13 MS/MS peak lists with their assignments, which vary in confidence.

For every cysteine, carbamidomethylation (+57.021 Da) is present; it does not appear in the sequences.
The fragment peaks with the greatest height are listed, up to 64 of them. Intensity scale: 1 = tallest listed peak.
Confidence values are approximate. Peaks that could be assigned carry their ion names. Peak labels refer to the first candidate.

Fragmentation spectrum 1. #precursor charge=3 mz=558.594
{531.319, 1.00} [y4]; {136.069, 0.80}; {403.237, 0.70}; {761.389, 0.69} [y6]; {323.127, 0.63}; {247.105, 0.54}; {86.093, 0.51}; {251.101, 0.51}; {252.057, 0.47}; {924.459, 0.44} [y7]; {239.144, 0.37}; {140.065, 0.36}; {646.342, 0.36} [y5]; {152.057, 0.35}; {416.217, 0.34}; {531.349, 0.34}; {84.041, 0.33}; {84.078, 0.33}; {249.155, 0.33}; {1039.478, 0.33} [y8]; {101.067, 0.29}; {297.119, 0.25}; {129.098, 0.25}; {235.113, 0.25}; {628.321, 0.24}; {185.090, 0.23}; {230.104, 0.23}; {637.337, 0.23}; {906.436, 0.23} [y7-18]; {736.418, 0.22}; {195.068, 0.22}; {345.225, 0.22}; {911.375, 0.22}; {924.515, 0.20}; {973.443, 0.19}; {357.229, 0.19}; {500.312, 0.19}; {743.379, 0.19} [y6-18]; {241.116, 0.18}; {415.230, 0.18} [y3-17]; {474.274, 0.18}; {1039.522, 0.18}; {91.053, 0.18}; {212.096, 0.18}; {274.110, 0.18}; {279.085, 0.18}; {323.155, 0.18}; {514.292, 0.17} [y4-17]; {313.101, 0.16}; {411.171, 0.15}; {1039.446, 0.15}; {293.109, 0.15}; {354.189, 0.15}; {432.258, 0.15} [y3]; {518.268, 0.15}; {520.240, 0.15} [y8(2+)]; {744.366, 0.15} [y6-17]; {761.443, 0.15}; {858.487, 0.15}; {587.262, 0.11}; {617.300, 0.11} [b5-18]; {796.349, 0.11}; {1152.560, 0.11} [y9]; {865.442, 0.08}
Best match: ETQYIDYDDVREK
Chance of being right: 0.99
Theoretical neutral mass: 1672.7580 Da | Explained intensity: 24% | From protein: Serine hydroxymethyltransferase (glyA, P39148) | Organism: Bacillus subtilis | Stretches of unproven order: E1-Y4, R11-K13

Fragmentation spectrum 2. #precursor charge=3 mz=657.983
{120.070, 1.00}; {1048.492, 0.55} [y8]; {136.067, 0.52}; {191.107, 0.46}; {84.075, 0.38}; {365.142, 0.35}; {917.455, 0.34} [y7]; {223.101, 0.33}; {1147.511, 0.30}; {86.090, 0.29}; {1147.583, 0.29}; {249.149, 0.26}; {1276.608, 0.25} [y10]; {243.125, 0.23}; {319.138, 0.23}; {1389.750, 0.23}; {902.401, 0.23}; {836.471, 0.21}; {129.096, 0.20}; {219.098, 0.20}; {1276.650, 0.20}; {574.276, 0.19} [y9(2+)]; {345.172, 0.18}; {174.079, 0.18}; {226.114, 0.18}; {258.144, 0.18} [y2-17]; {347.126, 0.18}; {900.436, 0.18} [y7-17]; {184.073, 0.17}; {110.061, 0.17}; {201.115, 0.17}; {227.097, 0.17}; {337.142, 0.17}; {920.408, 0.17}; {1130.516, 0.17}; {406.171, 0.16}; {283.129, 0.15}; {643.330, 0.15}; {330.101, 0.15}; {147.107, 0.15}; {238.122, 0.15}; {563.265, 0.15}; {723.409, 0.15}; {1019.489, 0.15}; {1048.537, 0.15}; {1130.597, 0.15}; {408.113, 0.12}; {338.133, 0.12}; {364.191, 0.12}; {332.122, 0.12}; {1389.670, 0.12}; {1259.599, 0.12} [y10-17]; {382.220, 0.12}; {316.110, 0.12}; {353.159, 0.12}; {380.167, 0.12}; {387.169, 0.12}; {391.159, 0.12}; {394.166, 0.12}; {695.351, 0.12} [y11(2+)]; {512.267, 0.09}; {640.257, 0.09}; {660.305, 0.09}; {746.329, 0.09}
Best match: FANSYLEVMNERENQK
Chance of being right: 0.90
Theoretical neutral mass: 1970.9156 Da | Explained intensity: 14% | From protein: Uncharacterized protein YjlC (yjlC, O34633) | Organism: Bacillus subtilis | Stretches of unproven order: F1-Y5, N10-K16

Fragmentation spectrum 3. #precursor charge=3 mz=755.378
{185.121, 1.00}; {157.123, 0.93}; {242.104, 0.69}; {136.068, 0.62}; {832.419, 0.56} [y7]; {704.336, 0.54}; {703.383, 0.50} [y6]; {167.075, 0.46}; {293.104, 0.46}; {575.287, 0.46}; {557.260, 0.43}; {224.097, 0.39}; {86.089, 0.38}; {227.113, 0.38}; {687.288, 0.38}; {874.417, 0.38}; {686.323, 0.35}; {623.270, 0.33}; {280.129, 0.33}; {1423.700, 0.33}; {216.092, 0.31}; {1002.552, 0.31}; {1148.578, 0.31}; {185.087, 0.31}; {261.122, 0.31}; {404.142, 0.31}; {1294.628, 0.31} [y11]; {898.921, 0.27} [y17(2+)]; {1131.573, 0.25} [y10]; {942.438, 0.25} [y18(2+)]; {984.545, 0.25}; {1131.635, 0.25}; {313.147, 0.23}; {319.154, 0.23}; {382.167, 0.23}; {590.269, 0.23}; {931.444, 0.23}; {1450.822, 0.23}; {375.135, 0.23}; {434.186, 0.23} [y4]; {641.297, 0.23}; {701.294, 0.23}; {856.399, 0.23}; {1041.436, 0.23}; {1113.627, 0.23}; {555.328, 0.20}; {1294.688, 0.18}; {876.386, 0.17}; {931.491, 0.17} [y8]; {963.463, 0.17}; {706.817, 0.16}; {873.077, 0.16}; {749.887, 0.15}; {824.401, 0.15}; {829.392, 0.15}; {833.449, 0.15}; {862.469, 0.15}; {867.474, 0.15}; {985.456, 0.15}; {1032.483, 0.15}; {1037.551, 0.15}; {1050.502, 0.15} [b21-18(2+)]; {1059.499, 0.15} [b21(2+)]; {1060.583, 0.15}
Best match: ALVPSGASTGEYEAVELRDGDK
Chance of being right: 0.90
Theoretical neutral mass: 2263.0968 Da | Explained intensity: 15% | From protein: Enolase (eno, P37869) | Organism: Bacillus subtilis | Stretches of unproven order: A1-P4, G6-E11, E13-A14, L17-R18, D19-D21

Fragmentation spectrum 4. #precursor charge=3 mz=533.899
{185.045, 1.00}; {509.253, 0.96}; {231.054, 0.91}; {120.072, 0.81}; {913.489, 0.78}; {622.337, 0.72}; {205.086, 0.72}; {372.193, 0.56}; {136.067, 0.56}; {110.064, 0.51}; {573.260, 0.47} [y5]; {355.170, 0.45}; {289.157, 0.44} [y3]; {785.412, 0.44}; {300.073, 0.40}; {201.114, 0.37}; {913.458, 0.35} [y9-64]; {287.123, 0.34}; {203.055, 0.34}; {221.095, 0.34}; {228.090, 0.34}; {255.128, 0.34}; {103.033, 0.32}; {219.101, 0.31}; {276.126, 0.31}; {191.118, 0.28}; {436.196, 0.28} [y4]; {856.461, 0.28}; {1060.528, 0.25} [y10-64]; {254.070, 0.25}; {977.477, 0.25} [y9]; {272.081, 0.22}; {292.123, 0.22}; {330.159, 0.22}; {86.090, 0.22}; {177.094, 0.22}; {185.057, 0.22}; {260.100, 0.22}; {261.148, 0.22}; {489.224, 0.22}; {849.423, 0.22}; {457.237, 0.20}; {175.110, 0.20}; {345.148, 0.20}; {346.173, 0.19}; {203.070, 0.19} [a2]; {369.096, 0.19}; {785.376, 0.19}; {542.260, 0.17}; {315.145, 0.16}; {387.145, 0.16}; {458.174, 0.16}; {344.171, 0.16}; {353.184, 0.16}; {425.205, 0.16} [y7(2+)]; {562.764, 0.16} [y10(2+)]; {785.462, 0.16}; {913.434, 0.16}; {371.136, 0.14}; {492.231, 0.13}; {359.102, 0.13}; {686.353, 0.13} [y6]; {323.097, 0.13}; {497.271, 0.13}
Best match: DDSSAFGAYLHM(ox)GGR
Chance of being right: 0.90
Theoretical neutral mass: 1598.6784 Da | Explained intensity: 13% | From protein: Elongation factor Ts (tsf, P80700) | Organism: Bacillus subtilis | Stretches of unproven order: D1-A5, G7-A8, G13-R15

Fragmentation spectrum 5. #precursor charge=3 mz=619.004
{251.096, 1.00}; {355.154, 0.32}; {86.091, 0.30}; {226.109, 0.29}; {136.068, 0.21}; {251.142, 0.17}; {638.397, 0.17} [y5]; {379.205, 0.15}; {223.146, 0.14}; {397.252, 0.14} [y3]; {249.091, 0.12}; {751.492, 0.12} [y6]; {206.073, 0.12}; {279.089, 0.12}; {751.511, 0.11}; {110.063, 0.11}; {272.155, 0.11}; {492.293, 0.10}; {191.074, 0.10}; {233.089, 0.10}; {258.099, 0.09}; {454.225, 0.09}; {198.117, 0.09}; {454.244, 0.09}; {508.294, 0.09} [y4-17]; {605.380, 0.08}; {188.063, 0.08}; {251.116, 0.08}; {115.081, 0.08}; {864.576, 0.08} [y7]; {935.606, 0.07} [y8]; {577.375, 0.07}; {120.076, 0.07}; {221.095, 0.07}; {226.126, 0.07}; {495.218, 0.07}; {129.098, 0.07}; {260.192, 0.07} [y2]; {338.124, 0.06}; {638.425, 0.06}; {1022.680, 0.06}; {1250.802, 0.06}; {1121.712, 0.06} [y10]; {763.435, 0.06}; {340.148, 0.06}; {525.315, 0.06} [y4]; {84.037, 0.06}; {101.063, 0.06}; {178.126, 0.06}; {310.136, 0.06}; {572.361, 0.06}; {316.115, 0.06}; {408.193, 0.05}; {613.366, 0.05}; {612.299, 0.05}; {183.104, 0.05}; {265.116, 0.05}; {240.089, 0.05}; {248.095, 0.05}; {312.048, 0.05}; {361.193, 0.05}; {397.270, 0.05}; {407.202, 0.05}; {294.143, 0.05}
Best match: DYTPQEVSAIILQHLK
Chance of being right: 0.90
Theoretical neutral mass: 1853.9887 Da | Explained intensity: 12% | From protein: Chaperone protein DnaK (dnaK, P17820) | Organism: Bacillus subtilis | Stretches of unproven order: D1-E6, V7-S8, L15-K16

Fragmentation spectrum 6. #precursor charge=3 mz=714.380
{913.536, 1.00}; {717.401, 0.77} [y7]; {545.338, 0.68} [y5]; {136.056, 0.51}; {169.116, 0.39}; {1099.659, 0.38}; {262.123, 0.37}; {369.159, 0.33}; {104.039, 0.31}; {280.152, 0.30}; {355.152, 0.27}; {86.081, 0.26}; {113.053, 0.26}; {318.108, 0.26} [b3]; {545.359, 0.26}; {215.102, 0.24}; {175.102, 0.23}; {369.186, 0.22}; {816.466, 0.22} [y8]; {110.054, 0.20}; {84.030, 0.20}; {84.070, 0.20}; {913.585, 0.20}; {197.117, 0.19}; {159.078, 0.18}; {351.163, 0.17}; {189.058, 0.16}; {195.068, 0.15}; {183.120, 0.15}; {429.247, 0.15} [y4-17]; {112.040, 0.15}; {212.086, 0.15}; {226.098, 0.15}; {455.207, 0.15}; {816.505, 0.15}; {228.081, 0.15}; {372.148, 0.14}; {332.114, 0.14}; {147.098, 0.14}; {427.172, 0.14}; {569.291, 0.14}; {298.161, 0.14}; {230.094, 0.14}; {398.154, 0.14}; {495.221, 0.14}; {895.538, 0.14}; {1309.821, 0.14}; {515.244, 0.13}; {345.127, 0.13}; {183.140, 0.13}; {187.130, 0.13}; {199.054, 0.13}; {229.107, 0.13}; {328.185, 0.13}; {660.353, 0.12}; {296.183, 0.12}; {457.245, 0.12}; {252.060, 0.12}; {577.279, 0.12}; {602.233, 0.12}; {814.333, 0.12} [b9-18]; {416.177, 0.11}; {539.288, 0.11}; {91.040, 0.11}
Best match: GMEAVDTGAPISVPVGDVTLGR
Chance of being right: 0.60

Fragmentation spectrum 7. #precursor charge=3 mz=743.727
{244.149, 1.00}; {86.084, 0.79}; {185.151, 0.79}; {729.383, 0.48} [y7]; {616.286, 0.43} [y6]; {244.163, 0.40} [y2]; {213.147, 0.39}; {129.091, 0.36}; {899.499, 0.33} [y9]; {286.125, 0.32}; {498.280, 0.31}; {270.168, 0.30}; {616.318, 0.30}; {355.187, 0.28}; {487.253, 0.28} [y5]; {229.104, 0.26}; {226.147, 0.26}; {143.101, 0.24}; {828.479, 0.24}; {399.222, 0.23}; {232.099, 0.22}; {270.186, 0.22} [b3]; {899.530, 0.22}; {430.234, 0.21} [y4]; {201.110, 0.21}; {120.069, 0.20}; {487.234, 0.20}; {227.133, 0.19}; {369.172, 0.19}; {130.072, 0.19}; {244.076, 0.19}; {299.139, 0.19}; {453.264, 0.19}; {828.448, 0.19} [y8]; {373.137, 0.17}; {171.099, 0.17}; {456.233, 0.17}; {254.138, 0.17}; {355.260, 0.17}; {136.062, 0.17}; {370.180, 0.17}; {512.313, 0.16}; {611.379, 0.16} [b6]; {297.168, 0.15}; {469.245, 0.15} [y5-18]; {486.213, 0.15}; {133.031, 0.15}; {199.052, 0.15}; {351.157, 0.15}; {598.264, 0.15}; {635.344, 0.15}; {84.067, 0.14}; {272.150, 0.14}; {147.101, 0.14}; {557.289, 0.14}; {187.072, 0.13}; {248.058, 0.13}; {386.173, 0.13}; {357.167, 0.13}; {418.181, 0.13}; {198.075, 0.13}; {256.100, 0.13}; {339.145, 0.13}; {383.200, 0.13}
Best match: VIGIDLGTTNSCVAVLEGGEPK
Chance of being right: 0.90
Theoretical neutral mass: 2228.1358 Da | Explained intensity: 19% | From protein: Chaperone protein DnaK (dnaK, P17820) | Organism: Bacillus subtilis | Stretches of unproven order: V1-G3, I4-L6, G7-V13, G19-E20, P21-K22

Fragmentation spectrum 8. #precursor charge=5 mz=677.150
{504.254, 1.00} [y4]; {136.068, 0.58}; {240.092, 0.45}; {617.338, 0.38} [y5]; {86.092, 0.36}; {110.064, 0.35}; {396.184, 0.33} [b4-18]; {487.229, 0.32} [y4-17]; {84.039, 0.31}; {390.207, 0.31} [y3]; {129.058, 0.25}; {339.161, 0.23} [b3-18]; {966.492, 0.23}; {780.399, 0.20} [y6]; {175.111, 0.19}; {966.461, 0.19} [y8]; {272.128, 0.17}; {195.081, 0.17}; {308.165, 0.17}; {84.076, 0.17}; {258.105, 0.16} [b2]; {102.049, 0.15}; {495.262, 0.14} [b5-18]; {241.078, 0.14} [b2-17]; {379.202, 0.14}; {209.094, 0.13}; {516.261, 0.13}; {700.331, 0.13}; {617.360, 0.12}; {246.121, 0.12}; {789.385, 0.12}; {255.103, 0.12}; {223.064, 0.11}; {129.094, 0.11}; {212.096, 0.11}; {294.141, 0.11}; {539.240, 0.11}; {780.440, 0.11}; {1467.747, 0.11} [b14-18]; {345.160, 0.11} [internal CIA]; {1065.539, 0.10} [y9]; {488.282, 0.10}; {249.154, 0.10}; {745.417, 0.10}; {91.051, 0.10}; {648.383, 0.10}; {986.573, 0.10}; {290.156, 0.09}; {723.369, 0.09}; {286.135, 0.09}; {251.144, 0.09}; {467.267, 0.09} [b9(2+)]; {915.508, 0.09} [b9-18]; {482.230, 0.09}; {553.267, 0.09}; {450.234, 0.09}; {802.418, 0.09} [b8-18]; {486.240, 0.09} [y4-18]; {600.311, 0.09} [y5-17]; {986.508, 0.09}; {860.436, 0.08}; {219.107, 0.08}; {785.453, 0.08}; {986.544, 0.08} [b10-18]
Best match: EQVGVIHGIAHCIAFANKEELVGEYLNTNR
Chance of being right: 0.90
Theoretical neutral mass: 3380.6936 Da | Explained intensity: 38% | From protein: Enoyl-[acyl-carrier-protein] reductase [NADH] FabI (fabI, P54616) | Organism: Bacillus subtilis | Stretches of unproven order: E1-Q2, V3-I9, A10-L21, G23-E24, T28-R30

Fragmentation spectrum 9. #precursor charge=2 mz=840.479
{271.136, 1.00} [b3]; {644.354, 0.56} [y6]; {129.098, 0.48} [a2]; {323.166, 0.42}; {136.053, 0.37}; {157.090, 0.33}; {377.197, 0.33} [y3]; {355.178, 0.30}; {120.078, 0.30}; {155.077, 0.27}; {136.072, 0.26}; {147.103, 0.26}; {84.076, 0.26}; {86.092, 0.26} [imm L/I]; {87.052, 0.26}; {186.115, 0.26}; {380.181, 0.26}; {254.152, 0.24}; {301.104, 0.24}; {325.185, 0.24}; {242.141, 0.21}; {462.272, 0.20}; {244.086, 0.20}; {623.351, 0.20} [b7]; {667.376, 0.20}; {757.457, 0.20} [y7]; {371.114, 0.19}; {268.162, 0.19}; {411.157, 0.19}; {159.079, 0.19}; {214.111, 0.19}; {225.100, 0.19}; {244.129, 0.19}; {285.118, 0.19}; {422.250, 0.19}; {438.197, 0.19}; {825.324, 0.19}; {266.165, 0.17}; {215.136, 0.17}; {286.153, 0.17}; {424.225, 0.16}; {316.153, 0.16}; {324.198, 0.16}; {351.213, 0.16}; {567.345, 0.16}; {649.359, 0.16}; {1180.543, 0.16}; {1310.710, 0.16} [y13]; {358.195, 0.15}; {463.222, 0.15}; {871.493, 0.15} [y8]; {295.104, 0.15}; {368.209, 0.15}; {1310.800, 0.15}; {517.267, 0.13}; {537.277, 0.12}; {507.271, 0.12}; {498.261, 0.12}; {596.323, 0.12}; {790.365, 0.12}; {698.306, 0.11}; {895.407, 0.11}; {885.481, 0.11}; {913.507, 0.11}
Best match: GVNVPGVSVNLPGITEK
Chance of being right: 0.90
Theoretical neutral mass: 1678.9254 Da | Explained intensity: 24% | From protein: Pyruvate kinase (pyk, P80885) | Organism: Bacillus subtilis | Stretches of unproven order: G1-N3, P5-V7, S8-V9, P12-I14, T15-K17

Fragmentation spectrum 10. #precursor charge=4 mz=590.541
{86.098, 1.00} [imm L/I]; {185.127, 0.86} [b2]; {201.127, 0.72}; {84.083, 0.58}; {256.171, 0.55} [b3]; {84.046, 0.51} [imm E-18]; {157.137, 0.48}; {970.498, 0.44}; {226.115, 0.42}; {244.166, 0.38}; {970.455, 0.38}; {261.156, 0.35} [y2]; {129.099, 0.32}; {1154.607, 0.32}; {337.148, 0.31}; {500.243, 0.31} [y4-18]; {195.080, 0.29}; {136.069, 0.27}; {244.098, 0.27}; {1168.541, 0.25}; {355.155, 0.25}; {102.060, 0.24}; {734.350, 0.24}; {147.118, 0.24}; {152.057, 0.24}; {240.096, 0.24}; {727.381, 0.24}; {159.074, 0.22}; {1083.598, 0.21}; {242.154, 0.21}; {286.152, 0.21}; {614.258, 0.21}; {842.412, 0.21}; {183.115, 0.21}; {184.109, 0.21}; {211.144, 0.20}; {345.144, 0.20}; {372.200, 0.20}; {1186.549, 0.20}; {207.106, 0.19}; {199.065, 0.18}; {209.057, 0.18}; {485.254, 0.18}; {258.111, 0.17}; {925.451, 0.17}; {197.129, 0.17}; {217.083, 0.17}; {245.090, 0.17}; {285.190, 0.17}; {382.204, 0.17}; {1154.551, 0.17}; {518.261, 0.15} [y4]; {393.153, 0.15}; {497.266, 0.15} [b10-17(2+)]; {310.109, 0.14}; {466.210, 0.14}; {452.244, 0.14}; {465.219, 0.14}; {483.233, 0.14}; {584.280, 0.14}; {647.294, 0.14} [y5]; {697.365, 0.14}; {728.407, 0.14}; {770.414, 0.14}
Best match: LAALGADIERVNDESASEQENK
Chance of being right: 0.60

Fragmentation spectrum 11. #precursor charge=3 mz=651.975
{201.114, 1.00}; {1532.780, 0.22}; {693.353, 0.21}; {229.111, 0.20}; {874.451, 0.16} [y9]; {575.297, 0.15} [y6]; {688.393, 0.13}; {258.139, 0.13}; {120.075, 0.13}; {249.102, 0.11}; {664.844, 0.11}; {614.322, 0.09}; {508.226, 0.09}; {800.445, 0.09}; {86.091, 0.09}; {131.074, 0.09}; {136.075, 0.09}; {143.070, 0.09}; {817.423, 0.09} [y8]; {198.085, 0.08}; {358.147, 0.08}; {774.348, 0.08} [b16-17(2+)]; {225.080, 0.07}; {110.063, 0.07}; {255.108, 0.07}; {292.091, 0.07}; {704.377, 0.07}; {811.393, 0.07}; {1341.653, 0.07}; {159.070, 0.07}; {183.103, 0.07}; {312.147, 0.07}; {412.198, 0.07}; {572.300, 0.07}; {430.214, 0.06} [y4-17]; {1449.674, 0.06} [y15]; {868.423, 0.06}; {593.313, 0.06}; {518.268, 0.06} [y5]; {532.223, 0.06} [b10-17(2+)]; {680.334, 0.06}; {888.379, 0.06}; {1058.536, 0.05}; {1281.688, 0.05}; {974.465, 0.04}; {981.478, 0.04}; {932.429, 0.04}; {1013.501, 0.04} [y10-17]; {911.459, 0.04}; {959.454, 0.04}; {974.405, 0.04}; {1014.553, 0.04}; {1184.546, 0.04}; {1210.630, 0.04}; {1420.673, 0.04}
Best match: DLEFGTGGM(ox)RGEIGAGTNR
Chance of being right: 0.90
Theoretical neutral mass: 1952.9010 Da | Explained intensity: 14% | From protein: Phosphoglucomutase (pgcA, P18159) | Organism: Bacillus subtilis | Stretches of unproven order: D1-F4, G5-R10, E12-I13, A15-R19

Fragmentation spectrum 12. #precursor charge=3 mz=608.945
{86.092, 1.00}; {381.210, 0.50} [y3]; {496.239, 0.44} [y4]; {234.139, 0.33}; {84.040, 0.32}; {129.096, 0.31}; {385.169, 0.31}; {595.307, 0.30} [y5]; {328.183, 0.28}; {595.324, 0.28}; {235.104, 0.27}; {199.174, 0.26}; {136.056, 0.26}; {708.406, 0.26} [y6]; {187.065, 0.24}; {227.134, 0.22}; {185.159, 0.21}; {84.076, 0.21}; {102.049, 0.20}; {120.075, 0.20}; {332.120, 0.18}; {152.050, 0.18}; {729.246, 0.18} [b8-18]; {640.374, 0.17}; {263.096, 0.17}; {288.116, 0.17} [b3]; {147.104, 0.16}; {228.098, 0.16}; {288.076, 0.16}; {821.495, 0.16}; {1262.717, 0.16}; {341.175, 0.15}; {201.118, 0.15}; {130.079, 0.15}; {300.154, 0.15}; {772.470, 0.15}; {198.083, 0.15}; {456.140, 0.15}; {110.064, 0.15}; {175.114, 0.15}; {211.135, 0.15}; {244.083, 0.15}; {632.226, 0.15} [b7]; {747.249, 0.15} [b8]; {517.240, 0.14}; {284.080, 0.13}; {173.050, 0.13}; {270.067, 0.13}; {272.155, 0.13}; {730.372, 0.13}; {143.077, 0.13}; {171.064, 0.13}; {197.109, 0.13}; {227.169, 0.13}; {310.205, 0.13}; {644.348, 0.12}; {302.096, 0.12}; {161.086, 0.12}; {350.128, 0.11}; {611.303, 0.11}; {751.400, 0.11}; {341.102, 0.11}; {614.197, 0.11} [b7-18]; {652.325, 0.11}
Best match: TGEGDGDDEQIIVDFSK
Chance of being right: 0.90
Theoretical neutral mass: 1823.8061 Da | Explained intensity: 18% | From protein: Uncharacterized protein YceE (yceE, O34384) | Organism: Bacillus subtilis | Stretches of unproven order: T1-E3, G4-D7, E9-I11, F15-K17

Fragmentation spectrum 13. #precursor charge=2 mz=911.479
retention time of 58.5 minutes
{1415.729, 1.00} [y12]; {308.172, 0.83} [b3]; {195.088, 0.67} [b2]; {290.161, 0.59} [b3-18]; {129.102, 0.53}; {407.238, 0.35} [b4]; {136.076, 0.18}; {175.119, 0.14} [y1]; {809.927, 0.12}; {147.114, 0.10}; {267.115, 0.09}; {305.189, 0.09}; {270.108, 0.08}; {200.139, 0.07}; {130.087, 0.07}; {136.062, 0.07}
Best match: HGIVPIICVGETLEER
Chance of being right: 0.90
Theoretical neutral mass: 1820.9455 Da | Explained intensity: 72% | From protein: Triosephosphate isomerase (tpiA, P27876) | Organism: Bacillus subtilis | Stretches of unproven order: H1-G2, P5-E15

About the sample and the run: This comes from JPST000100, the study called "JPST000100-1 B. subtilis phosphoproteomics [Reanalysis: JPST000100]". Sample: Bacillus subtilis. Enzymatic digestion was performed using trypsin. The measurements were made on TripleTOF 5600.